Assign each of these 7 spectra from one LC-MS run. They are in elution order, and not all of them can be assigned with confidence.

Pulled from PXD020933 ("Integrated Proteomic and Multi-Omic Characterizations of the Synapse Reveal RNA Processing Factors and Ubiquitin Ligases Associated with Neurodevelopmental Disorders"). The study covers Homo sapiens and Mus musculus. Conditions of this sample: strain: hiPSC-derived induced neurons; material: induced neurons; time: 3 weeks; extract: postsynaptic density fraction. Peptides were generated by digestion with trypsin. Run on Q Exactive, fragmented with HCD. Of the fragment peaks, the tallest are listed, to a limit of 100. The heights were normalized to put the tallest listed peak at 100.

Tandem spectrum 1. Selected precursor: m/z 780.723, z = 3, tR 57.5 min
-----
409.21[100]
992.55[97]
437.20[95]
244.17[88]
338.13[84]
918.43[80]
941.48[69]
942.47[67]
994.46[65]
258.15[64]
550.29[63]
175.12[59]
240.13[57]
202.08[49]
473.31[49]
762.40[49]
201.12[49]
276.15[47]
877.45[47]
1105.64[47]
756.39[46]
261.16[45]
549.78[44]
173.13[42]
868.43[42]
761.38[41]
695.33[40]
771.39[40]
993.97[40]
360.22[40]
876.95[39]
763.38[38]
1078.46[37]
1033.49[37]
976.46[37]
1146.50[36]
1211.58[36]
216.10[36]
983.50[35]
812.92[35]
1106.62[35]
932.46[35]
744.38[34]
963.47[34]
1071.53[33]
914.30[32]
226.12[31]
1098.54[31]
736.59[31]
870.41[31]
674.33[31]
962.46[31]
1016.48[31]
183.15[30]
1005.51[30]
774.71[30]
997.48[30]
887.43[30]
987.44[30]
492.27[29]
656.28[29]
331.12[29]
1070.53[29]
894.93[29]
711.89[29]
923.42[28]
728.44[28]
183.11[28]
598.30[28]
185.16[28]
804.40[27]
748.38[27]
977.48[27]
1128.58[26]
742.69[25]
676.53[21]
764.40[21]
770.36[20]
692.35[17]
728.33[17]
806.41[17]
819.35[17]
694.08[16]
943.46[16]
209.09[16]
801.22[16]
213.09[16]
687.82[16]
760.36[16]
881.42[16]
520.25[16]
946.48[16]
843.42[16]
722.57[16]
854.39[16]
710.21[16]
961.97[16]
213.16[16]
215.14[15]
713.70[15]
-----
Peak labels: 276.15 (y2+ +EK), 492.27 (y8++), 549.78 (y9++ +D), 692.35 (y12++ +GLN(+0.98)), 756.39 (y13++ +Q), 812.92 (y14++ +L), 876.95 (y15++ +Q), 941.48 (y16++ +E), 1005.51 (y17++ +K), 713.70 (y18+++ +E), 202.08 (b2+ +SN), 331.12 (b3+ +E), 894.93 (b16++), 976.46 (b17++ +Y), 258.15 (y2-H2O+), 598.30 (y10-H2O++), 804.40 (y14-NH3++), 868.43 (y15-NH3++), 932.46 (y16-H2O++), 774.71 (prec-H2O+++), 877.45 (y15++ iso1)
First choice: SNEKEQLQGLN(+0.98)DRFAGYIEK
Assignment confidence: 95%
Molecular formula: C101H158N28O36
Neutral mass: 2339.147 Da

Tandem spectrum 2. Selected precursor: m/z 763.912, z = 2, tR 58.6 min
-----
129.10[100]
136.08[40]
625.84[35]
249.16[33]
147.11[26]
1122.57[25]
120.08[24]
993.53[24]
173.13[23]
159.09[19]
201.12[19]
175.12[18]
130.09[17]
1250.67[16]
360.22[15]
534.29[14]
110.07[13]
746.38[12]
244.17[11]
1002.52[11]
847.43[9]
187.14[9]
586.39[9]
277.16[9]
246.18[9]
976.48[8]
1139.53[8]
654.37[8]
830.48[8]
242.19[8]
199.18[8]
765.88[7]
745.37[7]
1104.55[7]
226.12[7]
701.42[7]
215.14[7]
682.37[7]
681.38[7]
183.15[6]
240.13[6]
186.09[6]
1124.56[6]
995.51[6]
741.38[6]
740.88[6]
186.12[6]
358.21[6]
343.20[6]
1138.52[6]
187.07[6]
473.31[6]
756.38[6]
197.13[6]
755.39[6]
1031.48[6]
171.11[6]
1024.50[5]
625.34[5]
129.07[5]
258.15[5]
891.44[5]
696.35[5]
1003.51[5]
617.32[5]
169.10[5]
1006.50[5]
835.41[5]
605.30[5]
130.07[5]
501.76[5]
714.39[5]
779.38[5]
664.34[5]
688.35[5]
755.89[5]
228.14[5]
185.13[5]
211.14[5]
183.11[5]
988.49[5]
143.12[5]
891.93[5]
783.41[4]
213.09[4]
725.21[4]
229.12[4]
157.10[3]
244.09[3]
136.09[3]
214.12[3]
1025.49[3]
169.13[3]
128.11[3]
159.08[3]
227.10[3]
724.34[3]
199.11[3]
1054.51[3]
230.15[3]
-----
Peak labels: 147.11 (y1+ +K), 246.18 (y2+ +V), 360.22 (y3+ +N), 473.31 (y4+ +L), 586.39 (y5+ +L), 701.42 (y6+ +D), 993.53 (y8+ +YQ(+0.98)), 1122.57 (y9+ +E), 1250.67 (y10+ +K), 625.84 (y10++), 682.37 (y11++ +L), 277.16 (b2+ +YL), 534.29 (b4+ +KE), 1054.51 (b8+), 129.10 (y1-H2O+), 130.09 (y1-NH3+), 343.20 (y3-NH3+), 1104.55 (y9-H2O+), 617.32 (y10-NH3++), 249.16 (a2+), 755.39 (prec-NH3++), 136.08 (imm Y)
First choice: YLKEYQ(+0.98)DLLNVK
Assignment confidence: 98%
Molecular formula: C71H111N15O22
Neutral mass: 1525.809 Da

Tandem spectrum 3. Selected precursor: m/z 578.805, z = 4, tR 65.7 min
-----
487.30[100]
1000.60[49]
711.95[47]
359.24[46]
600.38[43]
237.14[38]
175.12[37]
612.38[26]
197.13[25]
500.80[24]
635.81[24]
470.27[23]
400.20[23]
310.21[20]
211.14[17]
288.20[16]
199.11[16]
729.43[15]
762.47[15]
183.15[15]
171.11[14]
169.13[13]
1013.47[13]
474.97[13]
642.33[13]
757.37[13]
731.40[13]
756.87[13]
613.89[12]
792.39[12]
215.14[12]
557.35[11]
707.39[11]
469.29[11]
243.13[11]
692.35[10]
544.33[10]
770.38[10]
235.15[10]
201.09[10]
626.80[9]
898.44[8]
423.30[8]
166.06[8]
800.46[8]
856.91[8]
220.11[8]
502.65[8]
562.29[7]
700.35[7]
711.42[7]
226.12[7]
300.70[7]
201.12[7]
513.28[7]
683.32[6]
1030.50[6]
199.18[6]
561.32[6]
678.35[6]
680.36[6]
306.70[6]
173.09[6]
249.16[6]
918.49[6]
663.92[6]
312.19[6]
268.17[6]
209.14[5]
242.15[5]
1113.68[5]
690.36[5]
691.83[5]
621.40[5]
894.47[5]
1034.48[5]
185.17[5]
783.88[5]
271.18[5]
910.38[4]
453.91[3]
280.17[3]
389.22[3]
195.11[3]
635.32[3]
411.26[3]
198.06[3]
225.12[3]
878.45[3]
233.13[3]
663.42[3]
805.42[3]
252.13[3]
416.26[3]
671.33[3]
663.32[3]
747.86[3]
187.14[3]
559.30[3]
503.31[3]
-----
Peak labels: 175.12 (y1+ +R), 288.20 (y2+ +L), 359.24 (y3+ +A), 487.30 (y4+ +Q), 600.38 (y5+ +I), 300.70 (y5++), 729.43 (y6+ +E), 800.46 (y7+ +A), 237.14 (b2+ +VH), 400.20 (b3+ +Y), 513.28 (b4+ +L), 642.33 (b5+ +E), 770.38 (b6+ +Q), 898.44 (b7+ +Q), 1013.47 (b8+ +N(+0.98)), 635.81 (b10++ +KE), 692.35 (b11++ +I), 756.87 (b12++ +E), 792.39 (b13++ +A), 856.91 (b14++ +E), 271.18 (y2-NH3+), 470.27 (y4-NH3+), 711.42 (y6-H2O+), 626.80 (b10-H2O++), 747.86 (b12-H2O++), 783.88 (b13-NH3++), 209.14 (a2+), 173.09 (int. EA-CO), 201.09 (int. EA), 215.14 (int. LE-CO), 225.12 (int. LE-H2O), 242.15 (int. IQ), 243.13 (int. LE), 757.37 (b12++ iso1)
First choice: VHYLEQQN(+0.98)KEIEAEIQALR
Assignment confidence: 75%
Also possible: VHYLEQQ(+0.98)NKEIEAEIQALR, 20%
The doubt is over which residue is modified.
Neutral mass: 2311.191 Da

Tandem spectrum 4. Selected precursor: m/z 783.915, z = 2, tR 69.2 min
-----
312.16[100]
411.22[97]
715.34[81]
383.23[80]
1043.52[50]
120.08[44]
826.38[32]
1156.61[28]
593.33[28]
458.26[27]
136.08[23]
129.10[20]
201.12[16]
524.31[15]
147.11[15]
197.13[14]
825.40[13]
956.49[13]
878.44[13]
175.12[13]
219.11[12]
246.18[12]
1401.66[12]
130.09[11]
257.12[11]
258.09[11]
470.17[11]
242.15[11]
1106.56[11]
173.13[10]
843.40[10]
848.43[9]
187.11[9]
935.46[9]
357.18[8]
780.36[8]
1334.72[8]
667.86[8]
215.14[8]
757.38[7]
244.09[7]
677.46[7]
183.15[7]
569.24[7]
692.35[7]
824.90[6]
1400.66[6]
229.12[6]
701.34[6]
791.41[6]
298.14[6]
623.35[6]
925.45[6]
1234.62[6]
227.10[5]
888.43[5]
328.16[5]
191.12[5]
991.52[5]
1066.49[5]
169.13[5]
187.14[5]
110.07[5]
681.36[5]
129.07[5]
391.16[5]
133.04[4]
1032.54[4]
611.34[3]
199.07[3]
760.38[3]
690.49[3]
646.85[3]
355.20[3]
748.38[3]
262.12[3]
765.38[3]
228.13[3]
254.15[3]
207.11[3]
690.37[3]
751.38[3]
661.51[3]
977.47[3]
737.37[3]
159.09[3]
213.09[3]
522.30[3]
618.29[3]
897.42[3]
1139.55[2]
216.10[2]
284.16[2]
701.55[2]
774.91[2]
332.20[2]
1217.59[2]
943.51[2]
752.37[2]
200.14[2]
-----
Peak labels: 147.11 (y1+ +K), 246.18 (y2+ +V), 458.26 (y4+ +PD), 618.29 (y5+ +C(+57.02)), 715.34 (y6+ +P), 843.40 (y7+ +Q), 956.49 (y8+ +I), 1043.52 (y9+ +S), 1156.61 (y10+ +I), 197.13 (b2+ +(+26.02)-LG), 312.16 (b3+ +D), 411.22 (b4+ +V), 524.31 (b5+ +I), 611.34 (b6+ +S), 129.10 (y1-H2O+), 130.09 (y1-NH3+), 825.40 (y7-H2O+), 826.38 (y7-NH3+), 593.33 (b6-H2O+), 169.13 (a2+), 284.16 (a3+), 383.23 (a4+), 774.91 (prec-H2O++), 173.13 (int. IS-CO), 201.12 (int. IS), 213.09 (int. PD), 242.15 (int. IQ), 258.09 (int. PC(+57.02)), 470.17 (int. PC(+57.02)PD), 569.24 (int. PC(+57.02)PDV), 133.04 (imm C(cam))
First choice: (+26.02)-LGDVISIQPC(+57.02)PDVK
Assignment confidence: 90%
Organism: Homo sapiens
Neutral mass: 1565.815 Da

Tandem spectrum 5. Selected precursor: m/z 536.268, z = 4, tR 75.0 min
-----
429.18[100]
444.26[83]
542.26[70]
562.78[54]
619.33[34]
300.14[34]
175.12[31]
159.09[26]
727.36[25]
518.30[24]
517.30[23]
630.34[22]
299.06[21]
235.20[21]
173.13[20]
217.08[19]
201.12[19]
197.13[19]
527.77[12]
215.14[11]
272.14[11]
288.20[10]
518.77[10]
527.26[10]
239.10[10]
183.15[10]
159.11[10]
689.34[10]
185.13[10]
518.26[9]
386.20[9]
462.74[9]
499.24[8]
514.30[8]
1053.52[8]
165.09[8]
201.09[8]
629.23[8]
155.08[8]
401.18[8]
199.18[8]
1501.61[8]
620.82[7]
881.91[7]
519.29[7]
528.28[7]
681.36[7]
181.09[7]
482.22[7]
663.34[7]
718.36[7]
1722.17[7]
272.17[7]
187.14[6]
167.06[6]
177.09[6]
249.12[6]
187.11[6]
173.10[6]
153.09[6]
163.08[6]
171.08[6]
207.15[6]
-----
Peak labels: 681.36 (y5+), 462.74 (y7++ +DK), 1053.52 (y8+ +E), 527.26 (y8++), 562.78 (y9++ +A), 619.33 (y10++ +L), 727.36 (y12++ +SE), 300.14 (b2+ +(+26.02)-C(+57.02)L), 429.18 (b3+ +E), 542.26 (b4+ +L), 689.34 (b5+ +F), 663.34 (y5-H2O+), 518.26 (y8-H2O++), 718.36 (y12-H2O++), 272.14 (a2+), 401.18 (a3+), 185.13 (int. LA), 201.09 (int. AE), 217.08 (int. SE), 518.77 (y8-H2O++ iso1), 527.77 (y8++ iso1)
First choice: (+26.02)-C(+57.02)LELFSELAEDKENYKK
Assignment confidence: 90%
Neutral mass: 2141.043 Da

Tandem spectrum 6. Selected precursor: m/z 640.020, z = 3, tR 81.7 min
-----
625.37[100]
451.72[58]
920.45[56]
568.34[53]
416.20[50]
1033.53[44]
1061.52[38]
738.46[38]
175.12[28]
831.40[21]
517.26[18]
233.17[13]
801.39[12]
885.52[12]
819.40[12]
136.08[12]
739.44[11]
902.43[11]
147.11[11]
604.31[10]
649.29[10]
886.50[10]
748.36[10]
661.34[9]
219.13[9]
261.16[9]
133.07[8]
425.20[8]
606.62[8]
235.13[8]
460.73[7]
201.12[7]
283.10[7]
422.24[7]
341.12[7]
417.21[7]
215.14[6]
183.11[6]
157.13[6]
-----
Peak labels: 147.11 (y1+ +K), 568.34 (y6+), 625.37 (y7+ +G), 738.46 (y8+ +L), 885.52 (y9+ +F), 649.29 (b6+), 748.36 (b7+ +V), 920.45 (b9+ +TA), 1033.53 (b10+ +L), 831.40 (b8-H2O+), 902.43 (b9-H2O+), 183.11 (int. VT-H2O), 201.12 (int. VT), 233.17 (int. LF-CO), 261.16 (int. LF), 422.24 (int. PPGLG)
First choice: (+57.02)-PPPQGDVTALFLGPPGLGK
Assignment confidence: 15%
Also possible: PPPQGD(+57.02)VTALFLGPPGLGK, 15%; none of these, 70%
The doubt is over which residue is modified.
Neutral mass: 1917.038 Da

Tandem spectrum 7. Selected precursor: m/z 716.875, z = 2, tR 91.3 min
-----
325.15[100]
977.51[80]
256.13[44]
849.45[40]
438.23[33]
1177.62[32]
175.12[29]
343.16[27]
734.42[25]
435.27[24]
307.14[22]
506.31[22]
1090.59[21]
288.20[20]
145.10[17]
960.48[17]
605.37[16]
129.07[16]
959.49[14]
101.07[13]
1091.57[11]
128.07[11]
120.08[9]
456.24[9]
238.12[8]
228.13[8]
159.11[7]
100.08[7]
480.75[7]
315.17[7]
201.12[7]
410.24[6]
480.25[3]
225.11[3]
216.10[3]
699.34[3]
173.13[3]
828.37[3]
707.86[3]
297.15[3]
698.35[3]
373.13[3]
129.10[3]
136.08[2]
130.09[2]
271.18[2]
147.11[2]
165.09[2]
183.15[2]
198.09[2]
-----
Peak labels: 175.12 (y1+ +R), 288.20 (y2+ +L), 435.27 (y3+ +F), 506.31 (y4+ +A), 605.37 (y5+ +V), 734.42 (y6+ +E), 849.45 (y7+ +D), 977.51 (y8+ +Q), 1090.59 (y9+ +L), 1177.62 (y10+ +S), 128.07 (b1+ +(+27.99)-V), 256.13 (b2+ +Q), 343.16 (b3+ +S), 456.24 (b4+ +L), 828.37 (b7+ +QDE), 271.18 (y2-NH3+), 959.49 (y8-H2O+), 960.48 (y8-NH3+), 480.25 (y8-H2O++), 238.12 (b2-H2O+), 325.15 (b3-H2O+), 438.23 (b4-H2O+), 100.08 (a1+), 228.13 (a2+), 315.17 (a3+), 173.13 (int. SL-CO), 198.09 (int. QS-H2O), 201.12 (int. SL), 216.10 (int. QS), 373.13 (int. QDE), 101.07 (imm Q), 120.08 (imm F)
First choice: (+27.99)-VQSLQDEVAFLR
Assignment confidence: 90%
Molecular formula: C63H101N17O21
Neutral mass: 1431.735 Da